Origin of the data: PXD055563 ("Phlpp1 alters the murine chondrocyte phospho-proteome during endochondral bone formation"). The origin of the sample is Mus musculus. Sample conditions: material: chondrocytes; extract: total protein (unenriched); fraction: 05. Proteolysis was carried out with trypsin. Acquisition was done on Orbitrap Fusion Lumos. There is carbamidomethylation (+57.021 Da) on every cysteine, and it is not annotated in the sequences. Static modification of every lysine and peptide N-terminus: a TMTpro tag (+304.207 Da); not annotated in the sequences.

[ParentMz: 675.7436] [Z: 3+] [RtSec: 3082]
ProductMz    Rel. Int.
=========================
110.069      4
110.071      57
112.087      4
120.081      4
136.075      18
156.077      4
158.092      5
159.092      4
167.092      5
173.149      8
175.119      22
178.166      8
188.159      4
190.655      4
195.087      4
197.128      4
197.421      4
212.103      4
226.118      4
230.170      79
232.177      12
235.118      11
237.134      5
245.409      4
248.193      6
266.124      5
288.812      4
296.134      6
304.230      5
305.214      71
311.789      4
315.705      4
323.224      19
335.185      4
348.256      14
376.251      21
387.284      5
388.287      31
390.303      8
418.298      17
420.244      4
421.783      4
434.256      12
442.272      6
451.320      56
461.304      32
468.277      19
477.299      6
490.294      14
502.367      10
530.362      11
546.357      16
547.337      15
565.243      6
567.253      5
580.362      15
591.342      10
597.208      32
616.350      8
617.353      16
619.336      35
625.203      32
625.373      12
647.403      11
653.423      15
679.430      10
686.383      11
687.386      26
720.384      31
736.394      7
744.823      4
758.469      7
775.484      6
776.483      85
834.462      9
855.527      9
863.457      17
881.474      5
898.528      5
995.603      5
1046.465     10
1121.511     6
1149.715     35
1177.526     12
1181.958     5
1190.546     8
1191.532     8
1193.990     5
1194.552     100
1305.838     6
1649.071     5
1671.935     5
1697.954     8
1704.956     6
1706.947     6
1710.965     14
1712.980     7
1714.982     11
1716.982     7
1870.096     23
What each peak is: {"776.483": "y4", "305.214": "tag ion", "451.320": "y1", "619.336": "b3", "720.384": "b4", "376.251": "b1", "653.423": "y6²⁺", "580.362": "y2", "490.294": "b2", "348.256": "a1", "625.373": "b6²⁺", "591.342": "a3", "679.430": "y3", "855.527": "int PKPVE", "758.469": "y4-H2O", "1305.838": "y6"}
Leading candidate: ANETPKPVEK
Certainty: 99%
Modifications: only the fixed ones
Chemical formula: C72[13C]21H156N16[15N]6O26
Calculated mass: 2024.2088 Da
Precursor mass error: +0.1 ppm
Share of listed intensity explained: 29%
Bonds covered: 8 of 9
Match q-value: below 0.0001
Order not shown by the fragments: P5-K6